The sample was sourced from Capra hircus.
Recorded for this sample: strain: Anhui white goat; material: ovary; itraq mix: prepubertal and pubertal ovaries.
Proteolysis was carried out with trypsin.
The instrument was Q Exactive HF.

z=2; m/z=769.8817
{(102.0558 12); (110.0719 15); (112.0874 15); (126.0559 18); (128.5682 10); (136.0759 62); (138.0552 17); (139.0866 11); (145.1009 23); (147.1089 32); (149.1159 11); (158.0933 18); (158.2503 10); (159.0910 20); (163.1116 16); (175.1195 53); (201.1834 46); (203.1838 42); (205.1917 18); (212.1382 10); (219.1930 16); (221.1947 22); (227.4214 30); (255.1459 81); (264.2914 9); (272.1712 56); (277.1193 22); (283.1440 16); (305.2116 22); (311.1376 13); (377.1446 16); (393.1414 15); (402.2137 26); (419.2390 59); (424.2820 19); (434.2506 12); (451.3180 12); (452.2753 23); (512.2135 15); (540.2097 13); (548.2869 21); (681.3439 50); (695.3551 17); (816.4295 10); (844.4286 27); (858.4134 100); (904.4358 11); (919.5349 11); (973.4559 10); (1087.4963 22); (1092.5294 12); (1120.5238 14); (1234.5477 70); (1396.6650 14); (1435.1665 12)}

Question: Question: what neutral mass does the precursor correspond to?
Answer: The m/z less the proton mass (1.00728), all multiplied by 2, is 1537.749 Da.

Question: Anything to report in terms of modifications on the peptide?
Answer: Yes: an iTRAQ 8-plex tag on the N-terminus.

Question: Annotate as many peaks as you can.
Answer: 102.0558 imm(E); 112.0874 imm(R-NH3); 136.0759 imm(Y); 158.0933 y1-NH3; 175.1195 y1; 255.1459 y2-NH3; 272.1712 y2; 277.1193 FE internal; 283.1440 YF-CO internal; 305.2116 tag ion; 311.1376 YF internal; 393.1414 NDY internal; 402.2137 y3-NH3; 419.2390 y3; 424.2820 a1; 452.2753 b1; 540.2097 NDYF internal; 548.2869 y4; 681.3439 b3; 695.3551 y5; 844.4286 b4; 858.4134 y6; 973.4559 y7; 1087.4963 y8; 1092.5294 a6; 1120.5238 b6

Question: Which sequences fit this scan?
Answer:
1. [iTRAQ8plex]-FNDYFEFPR [99%]